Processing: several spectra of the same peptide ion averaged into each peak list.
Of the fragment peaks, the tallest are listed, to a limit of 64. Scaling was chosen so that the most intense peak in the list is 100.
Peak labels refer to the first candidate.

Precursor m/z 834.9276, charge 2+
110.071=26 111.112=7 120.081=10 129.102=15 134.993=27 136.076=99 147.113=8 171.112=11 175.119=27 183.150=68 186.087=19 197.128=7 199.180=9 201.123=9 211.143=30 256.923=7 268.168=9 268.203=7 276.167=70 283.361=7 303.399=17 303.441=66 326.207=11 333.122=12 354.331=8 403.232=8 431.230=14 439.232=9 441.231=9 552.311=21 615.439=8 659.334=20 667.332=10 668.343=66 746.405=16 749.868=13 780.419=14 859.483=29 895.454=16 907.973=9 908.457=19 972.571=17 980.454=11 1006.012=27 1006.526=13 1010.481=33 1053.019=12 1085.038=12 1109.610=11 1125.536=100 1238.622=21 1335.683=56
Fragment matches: {"136.076": "imm Y", "171.112": "b2", "175.119": "y1", "183.150": "internal PI-CO", "211.143": "internal PI", "276.167": "y2", "326.207": "internal PIT[+14.0157]", "403.232": "a4", "431.230": "b4", "439.232": "y3", "441.231": "internal PIT[+14.0157]D", "552.311": "y4", "659.334": "y11-H2O++", "667.332": "y5", "668.343": "y11++", "749.868": "y12++", "780.419": "y6", "895.454": "y7", "1010.481": "y8", "1125.536": "y9", "1238.622": "y10", "1335.683": "y11"}
Matches: {"LGYPIT[+14.0157]DDLDIYTR": "99%"}
Calculated monoisotopic mass: 1667.8407 Da | Explained intensity: 62% | Bond coverage: 12 of 13 | Species: Escherichia coli

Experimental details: The biological material was derived from Escherichia coli. The experiment used HCD for fragmentation.